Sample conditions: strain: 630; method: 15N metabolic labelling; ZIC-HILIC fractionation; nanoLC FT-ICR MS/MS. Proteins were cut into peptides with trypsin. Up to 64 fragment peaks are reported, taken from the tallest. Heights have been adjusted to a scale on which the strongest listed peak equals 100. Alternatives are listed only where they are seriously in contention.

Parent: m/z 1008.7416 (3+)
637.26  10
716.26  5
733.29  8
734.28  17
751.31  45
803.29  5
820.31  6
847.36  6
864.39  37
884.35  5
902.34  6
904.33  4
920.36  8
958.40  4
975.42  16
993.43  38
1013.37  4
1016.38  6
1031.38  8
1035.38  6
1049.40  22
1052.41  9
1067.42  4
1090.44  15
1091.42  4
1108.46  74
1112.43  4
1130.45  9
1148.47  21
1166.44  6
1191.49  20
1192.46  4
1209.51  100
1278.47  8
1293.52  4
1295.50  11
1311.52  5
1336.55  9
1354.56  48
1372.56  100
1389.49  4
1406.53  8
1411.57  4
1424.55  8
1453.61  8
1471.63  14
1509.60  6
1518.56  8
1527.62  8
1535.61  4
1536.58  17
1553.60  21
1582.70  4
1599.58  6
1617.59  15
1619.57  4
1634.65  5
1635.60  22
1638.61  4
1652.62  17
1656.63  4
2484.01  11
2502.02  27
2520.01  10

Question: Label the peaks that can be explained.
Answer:
1372.56,y11
1209.51,y10
1108.46,y9
1354.56,y11-H2O
751.31,y6
993.43,y8
864.39,y7
2502.02,y21-H2O
1635.60,b14-NH3
1553.60,b13
1191.49,y10-H2O
1652.62,b14
734.28,y6-NH3
975.42,y8-H2O
1090.44,y9-H2O
1471.63,y12
1295.50,b11
2520.01,y21
637.26,y5
1052.41,b9
1424.55,b12
1453.61,y12-H2O
733.29,b6
1406.53,b12-H2O
1278.47,b11-NH3
820.31,b7
847.36,y7-NH3
1035.38,b9-NH3
1166.44,b10
716.26,b6-NH3
803.29,b7-NH3
1634.65,b14-H2O
1091.42,y9-NH3
1192.46,y10-NH3
1582.70,y13-H2O
904.33,b8-NH3

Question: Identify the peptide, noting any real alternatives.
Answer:
#1 MMNQPMSTMNEEEVYTDEINSEDMR 99%

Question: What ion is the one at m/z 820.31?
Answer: m/z 820.31, ion b7, the first 7 residues (MMNQPMS), charge 1+.

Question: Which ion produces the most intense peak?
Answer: The signal at m/z 1372.56 corresponds to y11, namely the last 11 residues (YTDEINSEDMR), charge 1+.

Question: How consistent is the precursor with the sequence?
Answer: The expected m/z is 1008.7394, making the error +2.2 ppm.

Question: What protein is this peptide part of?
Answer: Exosporium cysteine rich protein (CdeC, Q18AS2), residues 11 to 35.